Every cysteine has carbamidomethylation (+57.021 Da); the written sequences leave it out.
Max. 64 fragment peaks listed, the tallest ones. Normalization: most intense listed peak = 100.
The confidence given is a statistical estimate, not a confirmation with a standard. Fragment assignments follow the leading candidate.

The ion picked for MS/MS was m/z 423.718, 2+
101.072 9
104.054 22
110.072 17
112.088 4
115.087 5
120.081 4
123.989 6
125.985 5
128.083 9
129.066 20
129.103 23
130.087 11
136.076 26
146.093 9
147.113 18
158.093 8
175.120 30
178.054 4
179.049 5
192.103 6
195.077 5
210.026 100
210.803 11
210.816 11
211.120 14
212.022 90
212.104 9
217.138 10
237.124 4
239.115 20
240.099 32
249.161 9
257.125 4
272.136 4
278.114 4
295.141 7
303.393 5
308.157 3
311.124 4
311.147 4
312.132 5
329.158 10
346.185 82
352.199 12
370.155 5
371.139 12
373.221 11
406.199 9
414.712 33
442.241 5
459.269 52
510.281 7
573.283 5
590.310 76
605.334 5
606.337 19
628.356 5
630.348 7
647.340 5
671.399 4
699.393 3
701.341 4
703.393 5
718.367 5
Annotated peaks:
175.12  y1 +R
346.19  y3 +GN
459.27  y4 +I
590.31  y5 +M
718.37  y6 +Q
257.13  b2 +QQ
158.09  y1-NH3
272.14  y2-NH3
329.16  y3-NH3
442.24  y4-NH3
573.28  y5-NH3
701.34  y6-NH3
239.12  b2-H2O
240.10  b2-NH3
370.16  b3-H2O
371.14  b3-NH3
101.07  a1
414.71  p-H2O++
104.05  imm. M
112.09  imm. R-NH3
Call: QQMIGNR
Certainty: 99%
Elemental formula: C33H59N13O11S | Calculated mass: 845.4178 Da | Bond coverage: 5 of 6 | From protein: Succinate--CoA ligase [GDP-forming] subunit beta, mitochondrial (ScsbetaG, Q9V470) | Neutral mass: 845.421 Da | Peptide ends: one end was not made by the enzyme | Residues the ladder does not order: G5-N6

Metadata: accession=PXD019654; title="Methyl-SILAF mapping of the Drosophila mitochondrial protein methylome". The origin of the sample is Drosophila melanogaster. The digesting enzyme was trypsin. Precursor fragmentation: HCD.